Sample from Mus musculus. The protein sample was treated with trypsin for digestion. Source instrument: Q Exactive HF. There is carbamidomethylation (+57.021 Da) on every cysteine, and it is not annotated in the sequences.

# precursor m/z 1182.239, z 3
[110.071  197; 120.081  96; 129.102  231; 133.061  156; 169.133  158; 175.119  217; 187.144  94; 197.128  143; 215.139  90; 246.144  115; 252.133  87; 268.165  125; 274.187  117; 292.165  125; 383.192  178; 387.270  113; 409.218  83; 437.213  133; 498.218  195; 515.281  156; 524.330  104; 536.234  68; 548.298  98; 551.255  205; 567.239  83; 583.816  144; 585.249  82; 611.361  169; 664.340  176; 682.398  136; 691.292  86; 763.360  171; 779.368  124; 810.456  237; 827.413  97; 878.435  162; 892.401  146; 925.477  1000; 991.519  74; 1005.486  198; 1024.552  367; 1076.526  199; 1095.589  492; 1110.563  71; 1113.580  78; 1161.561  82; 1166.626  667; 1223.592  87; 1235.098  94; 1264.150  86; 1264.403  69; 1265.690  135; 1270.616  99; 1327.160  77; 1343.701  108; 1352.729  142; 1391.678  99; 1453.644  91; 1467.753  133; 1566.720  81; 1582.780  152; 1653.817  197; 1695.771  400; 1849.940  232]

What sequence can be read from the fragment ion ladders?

The neutral mass is 3543.695 Da for the 3+ precursor at m/z 1182.239.

Beginning at water plus a proton (19.018), read the y ions from the C-terminus:
y1 175.119: +156.101 = R
y2 274.187: +99.068 = V
y3 387.270: +113.083 = L/I
y4 524.330: +137.060 = H
y5 611.361: +87.031 = S
y6 682.398: +71.037 = A
y7 810.456: +128.058 = Q
y8 925.477: +115.021 = D
y9 1024.552: +99.075 = V
y10 1095.589: +71.037 = A
y11 1166.626: +71.037 = A
y12 1265.690: +99.064 = V
y13 1352.729: +87.039 = S
y14 1467.753: +115.024 = D
y15 1582.780: +115.027 = D
y16 1653.817: +71.037 = A
y18 1849.940: +196.123 = a mass that would fit P + V
Last y ion to MH+: 1694.76 = a gap (residues unknown)

For the b series, read from the N-terminus and start from a proton (1.007):
b2 292.165: +291.158 = a mass that would fit K + Y
b4 536.234: +244.069 = a mass that would fit D + E, or M(+15.99) + P
b6 763.360: +227.126 = a mass that would fit A + R, or L/I + N, or Q + V
b7 892.401: +129.041 = E
b8 1005.486: +113.085 = L/I
b9 1076.526: +71.040 = A
b10 1223.592: +147.066 = F
b12 1453.644: +230.052 = maybe D + D
b13 1566.720: +113.076 = L/I
b14 1695.771: +129.051 = E

Sequence with mass gaps: [291.158 Da][244.069 Da][227.126 Da]ELAF[230.052 Da]LE[196.123 Da]ADDSVAAVDQASHLVR. Read L as L or I.

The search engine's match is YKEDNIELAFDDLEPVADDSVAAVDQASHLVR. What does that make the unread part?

The gap of 291.158 is YK, calculated 291.158.
The gap of 244.069 is ED, calculated 244.070.
The gap of 227.126 is NI, calculated 227.127.
The gap of 230.052 is DD, calculated 230.054.
The gap of 196.123 is PV, calculated 196.121.
Total: 3543.701 Da calculated, 3543.695 Da from the precursor.

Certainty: 0.99
Marked peaks: y8 (925.477), y11 (1166.626), y10 (1095.589), b14 (1695.771), y9 (1024.552), y7 (810.456), y18 (1849.940), y1 (175.119), b9 (1076.526), b8 (1005.486), y16 (1653.817), Imm-H (110.071), internal-PVADD (498.218), internal-PVAD (383.192), b6 (763.360), y5 (611.361), internal-PV-CO (169.133), y15 (1582.780), b7 (892.401), y11 2+ (583.816), internal-PV (197.128), y13 (1352.729), y6 (682.398), y12 (1265.690), y14 (1467.753), internal-PVA (268.165), b2 (292.165), y2 (274.187), y3 (387.270), y4 (524.330), y26 2+ (1391.678), y24 2+ (1270.616), y10 2+ (548.298), y16 2+ (827.413), Imm-F (120.081), y23 2+ (1235.098), b12 (1453.644), b10 (1223.592), internal-ASHL (409.218), y22 2+ (1161.561), internal-PVADDS (585.249), b13 (1566.720), y25 2+ (1327.160), b4 (536.234)